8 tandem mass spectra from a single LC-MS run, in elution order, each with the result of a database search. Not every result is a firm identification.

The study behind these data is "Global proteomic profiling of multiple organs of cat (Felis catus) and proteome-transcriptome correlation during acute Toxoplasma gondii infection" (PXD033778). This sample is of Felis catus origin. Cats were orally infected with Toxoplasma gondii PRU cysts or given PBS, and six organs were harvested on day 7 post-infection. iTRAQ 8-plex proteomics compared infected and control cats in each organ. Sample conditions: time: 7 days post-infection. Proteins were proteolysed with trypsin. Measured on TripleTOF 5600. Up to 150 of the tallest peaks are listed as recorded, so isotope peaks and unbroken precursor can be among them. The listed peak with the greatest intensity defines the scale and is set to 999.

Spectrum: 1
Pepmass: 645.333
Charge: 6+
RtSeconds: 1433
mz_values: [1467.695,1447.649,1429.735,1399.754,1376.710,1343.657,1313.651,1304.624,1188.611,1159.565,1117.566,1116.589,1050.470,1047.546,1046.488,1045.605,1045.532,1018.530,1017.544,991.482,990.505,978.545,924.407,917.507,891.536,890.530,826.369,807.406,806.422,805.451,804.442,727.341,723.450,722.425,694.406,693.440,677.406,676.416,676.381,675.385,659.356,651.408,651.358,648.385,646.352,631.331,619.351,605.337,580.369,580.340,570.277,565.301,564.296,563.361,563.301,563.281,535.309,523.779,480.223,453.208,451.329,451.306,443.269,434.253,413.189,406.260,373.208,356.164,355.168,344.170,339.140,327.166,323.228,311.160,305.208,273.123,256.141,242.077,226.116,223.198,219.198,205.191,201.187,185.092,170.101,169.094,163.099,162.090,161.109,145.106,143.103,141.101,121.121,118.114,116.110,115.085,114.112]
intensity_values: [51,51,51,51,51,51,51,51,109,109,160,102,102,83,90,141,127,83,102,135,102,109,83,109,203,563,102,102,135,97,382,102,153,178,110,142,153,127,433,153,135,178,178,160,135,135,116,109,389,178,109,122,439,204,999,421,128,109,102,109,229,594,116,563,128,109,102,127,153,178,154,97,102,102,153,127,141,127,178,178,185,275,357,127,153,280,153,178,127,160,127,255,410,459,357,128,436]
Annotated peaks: no assignments
Best hit: unknown

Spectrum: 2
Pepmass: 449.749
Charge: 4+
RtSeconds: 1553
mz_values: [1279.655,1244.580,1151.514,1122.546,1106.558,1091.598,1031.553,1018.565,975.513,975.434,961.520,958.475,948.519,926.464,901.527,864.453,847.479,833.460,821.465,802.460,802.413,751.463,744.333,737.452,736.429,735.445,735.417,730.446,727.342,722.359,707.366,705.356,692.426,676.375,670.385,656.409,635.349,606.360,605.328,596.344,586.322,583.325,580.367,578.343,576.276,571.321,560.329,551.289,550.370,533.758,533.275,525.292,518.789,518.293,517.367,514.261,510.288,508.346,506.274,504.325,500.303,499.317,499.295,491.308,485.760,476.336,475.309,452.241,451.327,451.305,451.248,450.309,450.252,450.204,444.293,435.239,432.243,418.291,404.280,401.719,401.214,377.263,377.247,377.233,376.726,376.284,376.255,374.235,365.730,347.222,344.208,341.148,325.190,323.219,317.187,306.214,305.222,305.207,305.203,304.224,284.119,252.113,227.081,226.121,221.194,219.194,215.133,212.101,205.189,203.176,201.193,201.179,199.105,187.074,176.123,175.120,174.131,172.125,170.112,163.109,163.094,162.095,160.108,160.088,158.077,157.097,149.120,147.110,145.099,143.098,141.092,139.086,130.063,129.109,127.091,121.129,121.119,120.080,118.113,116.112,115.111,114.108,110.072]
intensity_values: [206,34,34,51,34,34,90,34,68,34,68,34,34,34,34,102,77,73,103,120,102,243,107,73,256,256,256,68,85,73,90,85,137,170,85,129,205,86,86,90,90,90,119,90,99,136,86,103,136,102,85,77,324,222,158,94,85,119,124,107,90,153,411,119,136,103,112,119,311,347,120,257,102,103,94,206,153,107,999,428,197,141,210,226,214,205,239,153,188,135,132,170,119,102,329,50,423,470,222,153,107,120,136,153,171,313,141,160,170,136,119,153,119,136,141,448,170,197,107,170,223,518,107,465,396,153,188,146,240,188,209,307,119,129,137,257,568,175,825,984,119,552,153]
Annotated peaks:
mz,ion
175.120,y1 +R
499.295,y4 +PNL
376.726,y6++ +PR
518.293,y9++ +GPE
1279.655,y11 +ED
404.280,b1 +[iTRAQ8plex]-V
517.367,b2 +I
735.417,y6-NH3
864.453,y7-NH3
432.243,y7-H2O++
961.520,y8-NH3
1018.565,y9-NH3
802.460,b12-H2O++
376.284,a1
114.108,reporter
115.111,reporter
116.112,reporter
118.113,reporter
121.119,reporter
176.123,y1 M+1
Best hit: [iTRAQ8plex]-VIEDGPEPRPNLR
Posterior probability: 30%
Not ruled out: anything else, probability 70%

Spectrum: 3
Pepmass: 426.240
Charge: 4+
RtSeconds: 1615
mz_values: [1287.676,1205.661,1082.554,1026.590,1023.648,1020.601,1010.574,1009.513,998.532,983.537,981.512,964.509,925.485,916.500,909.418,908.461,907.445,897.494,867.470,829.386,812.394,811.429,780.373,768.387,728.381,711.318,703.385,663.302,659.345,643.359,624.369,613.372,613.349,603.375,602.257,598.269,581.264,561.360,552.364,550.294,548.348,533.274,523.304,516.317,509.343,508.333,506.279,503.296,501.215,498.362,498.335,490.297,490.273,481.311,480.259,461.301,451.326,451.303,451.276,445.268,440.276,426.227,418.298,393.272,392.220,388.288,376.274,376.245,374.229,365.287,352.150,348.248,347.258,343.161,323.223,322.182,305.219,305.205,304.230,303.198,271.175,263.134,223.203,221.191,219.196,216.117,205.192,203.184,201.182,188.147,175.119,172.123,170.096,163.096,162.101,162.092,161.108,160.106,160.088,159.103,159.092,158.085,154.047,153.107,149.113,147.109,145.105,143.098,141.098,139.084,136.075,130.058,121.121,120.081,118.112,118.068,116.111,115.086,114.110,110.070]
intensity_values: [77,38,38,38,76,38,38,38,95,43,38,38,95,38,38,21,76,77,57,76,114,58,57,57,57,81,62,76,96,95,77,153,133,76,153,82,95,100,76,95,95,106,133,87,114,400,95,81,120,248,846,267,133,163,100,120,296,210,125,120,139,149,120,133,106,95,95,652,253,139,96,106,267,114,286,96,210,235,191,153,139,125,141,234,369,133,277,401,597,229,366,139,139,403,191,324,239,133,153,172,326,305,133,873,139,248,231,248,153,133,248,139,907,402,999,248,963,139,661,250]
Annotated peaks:
mz,ion
175.119,y1 +R
498.335,y4 +PLL
613.372,y5 +D
998.532,y8 +NDR
550.294,y9++ +T
376.245,b1 +[iTRAQ8plex]-A
490.297,b2 +N
603.375,b3 +L
271.175,y2-NH3
481.311,y4-NH3
867.470,y7-NH3
981.512,y8-NH3
1082.554,y9-NH3
348.248,a1
114.110,reporter
116.111,reporter
118.112,reporter
121.121,reporter
Best hit: [iTRAQ8plex]-ANLTNDRDPLLR
Posterior probability: 85%
Not ruled out: anything else, probability 15%
Modifications: an iTRAQ 8-plex tag on the N-terminus | Calculated monoisotopic mass: 1700.9476 Da

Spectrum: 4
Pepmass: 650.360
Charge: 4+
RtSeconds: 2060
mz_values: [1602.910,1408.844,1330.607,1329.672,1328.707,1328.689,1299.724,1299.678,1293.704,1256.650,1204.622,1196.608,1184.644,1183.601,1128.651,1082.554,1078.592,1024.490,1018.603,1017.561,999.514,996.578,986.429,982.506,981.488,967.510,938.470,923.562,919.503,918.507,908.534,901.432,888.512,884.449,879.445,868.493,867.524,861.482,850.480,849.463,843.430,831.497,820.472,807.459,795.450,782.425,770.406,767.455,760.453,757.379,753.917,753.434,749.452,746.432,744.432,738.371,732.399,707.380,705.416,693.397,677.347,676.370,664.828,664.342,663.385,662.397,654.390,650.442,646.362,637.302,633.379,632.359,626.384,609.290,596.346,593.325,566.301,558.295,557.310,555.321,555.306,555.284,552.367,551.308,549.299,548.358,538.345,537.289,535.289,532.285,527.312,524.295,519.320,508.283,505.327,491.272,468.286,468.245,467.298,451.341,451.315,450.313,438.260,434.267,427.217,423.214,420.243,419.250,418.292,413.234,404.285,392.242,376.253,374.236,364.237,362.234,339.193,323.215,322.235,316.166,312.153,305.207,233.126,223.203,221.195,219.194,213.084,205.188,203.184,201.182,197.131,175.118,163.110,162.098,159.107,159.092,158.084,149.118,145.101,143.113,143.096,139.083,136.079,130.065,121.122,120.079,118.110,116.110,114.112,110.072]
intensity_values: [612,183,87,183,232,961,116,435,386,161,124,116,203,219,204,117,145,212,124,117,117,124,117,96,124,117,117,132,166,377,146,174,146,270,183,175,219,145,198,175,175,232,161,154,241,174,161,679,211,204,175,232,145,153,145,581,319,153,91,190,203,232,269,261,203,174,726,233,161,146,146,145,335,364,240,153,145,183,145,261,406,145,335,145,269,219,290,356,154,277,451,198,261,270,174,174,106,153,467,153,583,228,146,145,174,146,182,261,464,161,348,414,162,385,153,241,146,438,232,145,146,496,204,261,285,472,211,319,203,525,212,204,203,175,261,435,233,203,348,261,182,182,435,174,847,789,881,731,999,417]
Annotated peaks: no assignments
Best hit: unassigned

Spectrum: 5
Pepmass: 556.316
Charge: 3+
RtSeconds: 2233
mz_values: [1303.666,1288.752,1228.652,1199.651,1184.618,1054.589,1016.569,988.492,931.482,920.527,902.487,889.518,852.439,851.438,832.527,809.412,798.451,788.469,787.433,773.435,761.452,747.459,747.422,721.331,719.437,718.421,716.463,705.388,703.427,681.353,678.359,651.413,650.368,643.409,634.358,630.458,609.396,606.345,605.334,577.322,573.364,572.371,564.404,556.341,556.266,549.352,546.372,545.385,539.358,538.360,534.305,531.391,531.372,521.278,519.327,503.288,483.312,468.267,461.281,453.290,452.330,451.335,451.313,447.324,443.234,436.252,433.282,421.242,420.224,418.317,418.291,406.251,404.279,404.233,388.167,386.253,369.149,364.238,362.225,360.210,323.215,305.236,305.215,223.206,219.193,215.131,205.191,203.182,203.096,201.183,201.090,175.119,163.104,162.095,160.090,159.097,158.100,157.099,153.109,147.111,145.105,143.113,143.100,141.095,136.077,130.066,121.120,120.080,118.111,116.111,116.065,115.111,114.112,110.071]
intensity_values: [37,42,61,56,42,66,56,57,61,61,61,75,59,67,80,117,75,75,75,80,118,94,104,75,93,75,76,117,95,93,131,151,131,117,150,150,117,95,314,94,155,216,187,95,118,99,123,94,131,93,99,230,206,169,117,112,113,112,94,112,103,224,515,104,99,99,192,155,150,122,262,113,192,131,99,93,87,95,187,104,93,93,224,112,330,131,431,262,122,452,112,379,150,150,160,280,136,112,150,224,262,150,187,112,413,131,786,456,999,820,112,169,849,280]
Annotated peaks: no assignments
Best hit: none found

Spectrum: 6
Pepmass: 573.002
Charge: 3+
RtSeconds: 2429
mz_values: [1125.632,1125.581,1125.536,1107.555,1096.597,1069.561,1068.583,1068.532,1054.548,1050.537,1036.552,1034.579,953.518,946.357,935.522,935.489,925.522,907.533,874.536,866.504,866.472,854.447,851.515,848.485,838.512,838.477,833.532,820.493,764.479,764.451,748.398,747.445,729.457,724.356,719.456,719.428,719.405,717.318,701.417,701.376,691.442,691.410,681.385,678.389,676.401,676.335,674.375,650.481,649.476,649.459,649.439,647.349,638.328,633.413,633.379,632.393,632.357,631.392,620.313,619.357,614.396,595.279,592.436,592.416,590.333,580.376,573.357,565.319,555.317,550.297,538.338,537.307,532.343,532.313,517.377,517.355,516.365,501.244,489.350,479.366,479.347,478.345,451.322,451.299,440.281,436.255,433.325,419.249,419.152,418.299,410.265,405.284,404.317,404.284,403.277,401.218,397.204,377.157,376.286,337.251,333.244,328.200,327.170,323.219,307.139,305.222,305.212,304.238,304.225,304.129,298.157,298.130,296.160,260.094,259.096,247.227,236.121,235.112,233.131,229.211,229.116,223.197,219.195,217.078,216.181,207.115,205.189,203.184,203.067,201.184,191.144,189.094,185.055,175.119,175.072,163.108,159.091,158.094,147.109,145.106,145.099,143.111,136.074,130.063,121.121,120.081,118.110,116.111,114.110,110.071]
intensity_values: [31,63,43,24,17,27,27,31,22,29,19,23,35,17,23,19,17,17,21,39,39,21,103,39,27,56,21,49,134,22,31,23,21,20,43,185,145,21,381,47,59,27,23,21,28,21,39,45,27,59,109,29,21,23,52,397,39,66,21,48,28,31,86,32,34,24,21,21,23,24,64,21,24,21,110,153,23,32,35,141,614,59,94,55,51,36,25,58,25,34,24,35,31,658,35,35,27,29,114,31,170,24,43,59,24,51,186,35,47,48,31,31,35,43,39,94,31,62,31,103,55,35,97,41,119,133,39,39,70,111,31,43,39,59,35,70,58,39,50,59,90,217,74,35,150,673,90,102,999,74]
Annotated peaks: no assignments
Best hit: no reliable match

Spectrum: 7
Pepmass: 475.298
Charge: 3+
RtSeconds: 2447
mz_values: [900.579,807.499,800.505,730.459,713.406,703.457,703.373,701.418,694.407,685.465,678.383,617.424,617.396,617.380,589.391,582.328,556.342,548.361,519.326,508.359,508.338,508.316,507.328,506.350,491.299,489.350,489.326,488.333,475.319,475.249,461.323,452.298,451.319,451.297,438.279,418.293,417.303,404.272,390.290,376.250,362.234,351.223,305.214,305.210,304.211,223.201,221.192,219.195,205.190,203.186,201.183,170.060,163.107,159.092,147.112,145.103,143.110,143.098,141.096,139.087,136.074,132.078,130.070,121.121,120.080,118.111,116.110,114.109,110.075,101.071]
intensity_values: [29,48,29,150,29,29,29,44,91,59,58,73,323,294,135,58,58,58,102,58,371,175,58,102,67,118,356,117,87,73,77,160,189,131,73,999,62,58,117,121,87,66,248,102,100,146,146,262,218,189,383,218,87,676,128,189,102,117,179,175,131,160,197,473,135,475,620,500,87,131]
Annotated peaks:
mz,ion
451.319,y1 +K[iTRAQ8plex]
508.338,y2 +G
694.407,y3 +W
807.499,y4 +L
418.293,b1 +[iTRAQ8plex]-L
489.326,b2 +A
617.396,b3 +Q
730.459,b4 +L
589.391,a3
101.071,immonium Q
159.092,immonium W
305.210,intact tag
114.109,reporter
116.110,reporter
118.111,reporter
121.121,reporter
Best hit: [iTRAQ8plex]-LAQLWGK[iTRAQ8plex]
Posterior probability: 85%
Not ruled out: anything else, probability 15%
Modifications: an iTRAQ 8-plex tag on the N-terminus and an iTRAQ 8-plex tag on K7 | Calculated monoisotopic mass: 1422.8808 Da

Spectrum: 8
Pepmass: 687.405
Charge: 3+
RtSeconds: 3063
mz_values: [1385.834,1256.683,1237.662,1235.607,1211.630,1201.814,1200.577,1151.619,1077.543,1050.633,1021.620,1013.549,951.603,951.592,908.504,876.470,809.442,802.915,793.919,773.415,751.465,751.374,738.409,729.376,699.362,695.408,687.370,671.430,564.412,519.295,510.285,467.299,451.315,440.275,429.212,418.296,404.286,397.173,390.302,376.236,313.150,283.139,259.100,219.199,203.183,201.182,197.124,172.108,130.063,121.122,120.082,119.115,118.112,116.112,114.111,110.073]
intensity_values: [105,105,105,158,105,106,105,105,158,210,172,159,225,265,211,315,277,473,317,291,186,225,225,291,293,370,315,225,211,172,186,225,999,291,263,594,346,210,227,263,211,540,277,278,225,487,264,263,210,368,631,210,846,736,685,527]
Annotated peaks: no assignments
Best hit: no reliable match